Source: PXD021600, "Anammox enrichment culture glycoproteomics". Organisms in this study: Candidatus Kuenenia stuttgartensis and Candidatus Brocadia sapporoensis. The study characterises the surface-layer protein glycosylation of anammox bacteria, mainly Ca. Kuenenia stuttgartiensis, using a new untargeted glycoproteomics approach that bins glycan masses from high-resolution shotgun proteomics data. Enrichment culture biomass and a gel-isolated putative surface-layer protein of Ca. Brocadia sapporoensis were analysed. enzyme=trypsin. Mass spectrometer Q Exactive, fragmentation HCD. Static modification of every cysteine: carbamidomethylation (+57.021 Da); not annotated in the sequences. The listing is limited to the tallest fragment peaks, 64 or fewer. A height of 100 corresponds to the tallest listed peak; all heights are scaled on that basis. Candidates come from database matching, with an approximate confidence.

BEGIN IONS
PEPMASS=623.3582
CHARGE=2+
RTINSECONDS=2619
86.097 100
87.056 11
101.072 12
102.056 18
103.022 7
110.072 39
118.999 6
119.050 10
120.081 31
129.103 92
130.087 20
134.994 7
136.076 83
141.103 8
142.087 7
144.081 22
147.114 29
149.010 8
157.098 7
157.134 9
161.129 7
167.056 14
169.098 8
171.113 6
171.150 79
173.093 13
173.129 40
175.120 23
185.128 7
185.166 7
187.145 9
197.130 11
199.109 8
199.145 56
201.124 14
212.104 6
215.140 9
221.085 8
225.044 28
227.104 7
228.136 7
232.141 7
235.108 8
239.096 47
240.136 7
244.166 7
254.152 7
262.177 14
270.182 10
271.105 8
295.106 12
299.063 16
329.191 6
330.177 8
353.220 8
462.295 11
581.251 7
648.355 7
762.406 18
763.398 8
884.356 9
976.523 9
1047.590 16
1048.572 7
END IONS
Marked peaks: none
Interpretation: unknown
Neutral mass: 1244.702 Da